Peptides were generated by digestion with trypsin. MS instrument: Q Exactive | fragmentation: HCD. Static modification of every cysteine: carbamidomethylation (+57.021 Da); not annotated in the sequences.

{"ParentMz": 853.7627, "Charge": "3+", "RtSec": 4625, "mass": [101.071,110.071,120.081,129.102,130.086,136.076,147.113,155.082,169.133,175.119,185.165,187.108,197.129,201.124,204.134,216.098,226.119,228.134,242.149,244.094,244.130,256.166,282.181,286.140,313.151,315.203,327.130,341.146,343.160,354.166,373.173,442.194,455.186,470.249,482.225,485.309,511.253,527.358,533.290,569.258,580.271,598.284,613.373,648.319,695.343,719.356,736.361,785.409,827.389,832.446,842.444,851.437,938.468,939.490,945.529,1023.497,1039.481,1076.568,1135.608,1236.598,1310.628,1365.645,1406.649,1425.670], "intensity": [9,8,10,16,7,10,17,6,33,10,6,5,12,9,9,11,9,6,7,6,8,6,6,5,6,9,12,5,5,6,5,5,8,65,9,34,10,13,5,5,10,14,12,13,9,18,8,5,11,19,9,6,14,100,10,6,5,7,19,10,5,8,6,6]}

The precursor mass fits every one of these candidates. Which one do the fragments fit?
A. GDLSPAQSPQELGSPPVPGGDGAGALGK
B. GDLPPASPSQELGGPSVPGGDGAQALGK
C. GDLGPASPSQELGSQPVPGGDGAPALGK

C fits best.

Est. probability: 0.99
Interpreted peaks: 101.071 Imm-Q, 129.102 y1-H2O, 130.086 y1-NH3, 147.113 y1, 155.082 internal-GP, 169.133 internal-PV-CO, 187.108 y2-NH3, 197.129 internal-PV, 204.134 y2, 216.098 internal-SQ, 226.119 internal-QP, 242.149 internal-ALG, 244.094 internal-DGA, 282.181 internal-PAL, 286.140 b3, 313.151 internal-PSQ, 327.130 internal-PGGD, 341.146 internal-DGAP, 343.160 b4, 442.194 internal-PSQE, 455.186 internal-PGGDGA, 470.249 y11++, 485.309 y5, 511.253 b6, 580.271 b7-H2O, 598.284 b7, 613.373 y7, 695.343 b8, 785.409 y9, 842.444 y10, 939.490 y11, 1039.481 b11, 1135.608 y13, 1406.649 b15-H2O